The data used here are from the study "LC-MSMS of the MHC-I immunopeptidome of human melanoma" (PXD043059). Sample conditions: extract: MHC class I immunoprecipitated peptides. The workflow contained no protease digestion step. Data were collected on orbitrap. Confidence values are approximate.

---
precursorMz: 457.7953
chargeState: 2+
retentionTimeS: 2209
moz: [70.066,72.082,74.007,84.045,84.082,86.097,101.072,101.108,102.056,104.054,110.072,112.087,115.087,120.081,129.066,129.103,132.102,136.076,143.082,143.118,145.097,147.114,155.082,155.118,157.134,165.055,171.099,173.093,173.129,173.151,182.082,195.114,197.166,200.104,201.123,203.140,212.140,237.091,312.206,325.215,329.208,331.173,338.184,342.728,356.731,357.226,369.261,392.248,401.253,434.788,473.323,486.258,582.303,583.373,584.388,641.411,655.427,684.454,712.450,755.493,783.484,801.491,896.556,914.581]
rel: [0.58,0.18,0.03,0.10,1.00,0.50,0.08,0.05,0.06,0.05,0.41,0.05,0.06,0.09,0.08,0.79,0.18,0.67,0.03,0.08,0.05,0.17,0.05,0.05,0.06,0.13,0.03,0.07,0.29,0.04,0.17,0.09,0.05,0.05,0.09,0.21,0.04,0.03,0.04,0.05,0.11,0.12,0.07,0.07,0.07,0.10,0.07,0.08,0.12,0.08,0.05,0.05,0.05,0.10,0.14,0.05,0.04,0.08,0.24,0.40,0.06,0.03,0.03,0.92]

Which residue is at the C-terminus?
Leucine or isoleucine (L/I).

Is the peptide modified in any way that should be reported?
The answer is no.

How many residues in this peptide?
Residue count: 9.

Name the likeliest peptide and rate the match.
- TVRVKGAAL	99%

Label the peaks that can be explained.
132.102 [y1] | 203.140 [y2] | 201.123 [b2] | 357.226 [b3] | 584.388 [b5] | 641.411 [b6] | 712.450 [b7] | 356.731 [b7^2] | 783.484 [b8] | 392.248 [b8^2] | 312.206 [b6-18^2] | 173.129 [a2] | 684.454 [a7] | 755.493 [a8] | 914.581 [precursor] | 200.104 [internal GAA] | 72.082 [imm(V)] | 84.082 [imm(K-17)] | 86.097 [imm(L/I)] | 101.108 [imm(K)] | 112.087 [imm(R-17)]

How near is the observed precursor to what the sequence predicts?
Theoretical m/z = 457.7927, thus error = +5.6 ppm.

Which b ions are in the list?
b2, b3, b5, b6, b7 and b8.

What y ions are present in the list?
y1 and y2.

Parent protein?
Dedicator of cytokinesis protein 1 (DOCK1, Q14185), residues 790 to 798.